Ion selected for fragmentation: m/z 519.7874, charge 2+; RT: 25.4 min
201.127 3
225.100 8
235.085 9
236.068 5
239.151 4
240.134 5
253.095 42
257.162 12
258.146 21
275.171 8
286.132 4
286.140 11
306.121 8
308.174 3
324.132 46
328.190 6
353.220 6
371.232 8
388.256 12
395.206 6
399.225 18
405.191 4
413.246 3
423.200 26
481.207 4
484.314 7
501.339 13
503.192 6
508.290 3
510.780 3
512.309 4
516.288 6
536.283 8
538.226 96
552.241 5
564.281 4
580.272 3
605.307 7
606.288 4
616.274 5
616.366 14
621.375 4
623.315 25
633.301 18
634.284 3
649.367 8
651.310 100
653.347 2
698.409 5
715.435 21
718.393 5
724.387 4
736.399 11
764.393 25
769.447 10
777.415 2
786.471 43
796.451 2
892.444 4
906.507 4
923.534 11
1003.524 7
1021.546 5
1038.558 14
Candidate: DHAVDLIQK
Certainty: very strong
Mods: none | Molecular formula: C45H75N13O15 | Monoisotopic mass: 1037.5506 Da | Explained intensity: 83% | Cleavages seen: 8 of 8 | Measured neutral mass: 1037.560 Da | Residues whose order the peaks leave open: none
Annotated peaks: 275.17 y2, 388.26 y3, 501.34 y4, 616.37 y5, 715.44 y6, 786.47 y7, 923.53 y8, 253.10 b2, 324.13 b3, 423.20 b4, 538.23 b5, 651.31 b6, 764.39 b7, 892.44 b8, 257.16 y2-H2O, 258.15 y2-NH3, 371.23 y3-NH3, 484.31 y4-NH3, 698.41 y6-NH3, 769.45 y7-NH3, 906.51 y8-NH3, 235.09 b2-H2O, 306.12 b3-H2O, 405.19 b4-H2O, 633.30 b6-H2O, 225.10 a2, 395.21 a4, 623.32 a6, 736.40 a7, 510.78 prec-H2O++, 1038.56 prec, 286.14 int(AVD), 308.17 int(HAV), 399.23 int(AVDL)

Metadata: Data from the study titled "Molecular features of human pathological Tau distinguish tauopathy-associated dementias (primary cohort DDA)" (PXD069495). Organism: Homo sapiens. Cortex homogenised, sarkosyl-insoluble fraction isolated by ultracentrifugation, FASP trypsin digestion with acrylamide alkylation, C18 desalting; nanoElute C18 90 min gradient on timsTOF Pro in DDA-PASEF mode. Sample conditions: material: cerebral cortex; clinical group: Alzheimer disease; extract: sarkosyl-insoluble fraction. The proteins underwent trypsin digestion. Run on timsTOF Pro.